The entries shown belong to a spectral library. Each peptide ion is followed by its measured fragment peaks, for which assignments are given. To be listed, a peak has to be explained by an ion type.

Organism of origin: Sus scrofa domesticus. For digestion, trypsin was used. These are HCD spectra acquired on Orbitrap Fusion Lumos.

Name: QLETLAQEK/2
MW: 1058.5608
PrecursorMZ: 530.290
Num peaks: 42
129.103 70 y1-H2O
130.087 24 y1-NH3
147.113 79 y1
187.145 14 TL-CO internal
197.129 197 TL-H2O internal
200.103 16 AQ internal
203.103 11 ET-CO internal
213.088 32 ET-H2O internal
214.156 161 a2
215.140 24 TL internal
224.140 76 b2-H2O
225.124 91 b2-NH3
231.098 23 ET internal
242.151 63 b2
258.146 44 y2-H2O
276.156 75 y2
313.188 11 LAQ internal
329.146 17 AQE internal
345.196 14 y6^2
353.183 34 b3-H2O
354.167 56 b3-NH3
371.195 23 b3
386.205 47 y3-H2O
387.188 49 y3-NH3
404.215 76 y3
414.237 12 TLAQ internal
454.232 22 b4-H2O
455.215 92 b4-NH3
458.226 17 y4-NH3
475.253 382 y4
521.284 999 parent-H2O^2
567.316 24 b5-H2O
568.302 10 b5-NH3
588.337 193 y5
638.353 49 b6-H2O
671.374 14 y6-H2O
689.385 345 y6
766.412 44 b7-H2O
800.418 89 y7-H2O
818.428 395 y7
895.456 44 b8-H2O
931.514 60 y8
Confidence in the match: 0.99

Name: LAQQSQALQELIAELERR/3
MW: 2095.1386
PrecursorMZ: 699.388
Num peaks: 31
157.134 179 a2
175.120 76 y1
185.129 168 b2
200.104 86 AQ internal
215.140 32 EL-CO internal
216.099 42 QS internal
242.151 36 LQ internal
243.135 31 EL internal
257.126 80 QQ internal
313.189 128 b3
326.148 32 QQS-H2O internal
331.221 62 y2
344.159 36 QQS internal
564.824 29 y9^2
628.855 115 y10^2
685.397 238 y11^2
720.915 424 y12^2
756.402 36 y6-NH3
776.435 106 y13-NH3^2
784.945 260 y13^2
819.458 37 y14-H2O^2
828.460 999 y14^2
883.487 86 y15-H2O^2
883.981 304 y15-NH3^2
892.490 762 y15^2
947.512 51 y16-H2O^2
948.009 263 y16-NH3^2
956.520 300 y16^2
983.529 33 y17-NH3^2
992.038 157 y17^2
992.539 231 y17^2 isotope
Confidence in the match: 0.99

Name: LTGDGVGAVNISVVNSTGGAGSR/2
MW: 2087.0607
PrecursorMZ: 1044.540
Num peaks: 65
175.120 53 y1
187.145 35 a2
197.129 29 b2-H2O
214.119 30 VN internal
215.140 61 b2
228.136 44 NI internal
254.151 26 b3-H2O
274.105 38 TGD internal
283.142 31 VNS-H2O internal
285.157 65 AVN internal
301.152 34 VNS internal
319.174 87 y3
329.148 33 GDGV internal
331.126 60 TGDG internal
342.179 25 GAVN internal
387.189 62 b4
390.211 32 y4
398.242 27 AVNI internal
402.199 76 VNST internal
416.218 35 a5
426.200 49 b5-H2O
444.210 48 b5
447.233 45 y5
504.254 122 y6
515.285 141 a6
525.268 150 b6-H2O
543.278 81 b6
572.308 30 a7
582.291 53 b7-H2O
600.302 41 b7
605.302 109 y7
643.343 52 a8
653.329 134 b8-H2O
671.340 97 b8
692.335 296 y8
742.414 32 a9
752.397 98 b9-H2O
770.406 98 b9
806.378 381 y9
866.441 45 b10-H2O
867.431 45 b10-NH3
884.451 82 b10
905.447 501 y10
979.534 48 b11-H2O
997.538 75 b11
1004.516 225 y11
1067.540 25 b12-NH3
1073.539 31 y12-H2O
1074.531 60 y12-NH3
1091.549 999 y12
1165.623 24 b13-H2O
1166.630 28 b13-H2O isotope
1187.616 29 y13-NH3
1204.634 310 y13
1301.651 68 y14-NH3
1318.676 914 y14
1400.723 28 y15-NH3
1417.745 428 y15
1488.785 169 y16
1528.785 60 y17-NH3
1545.804 732 y17
1644.867 37 y18
1645.878 43 y18 isotope
1701.896 36 y19
1702.894 45 y19 isotope
Confidence in the match: 0.99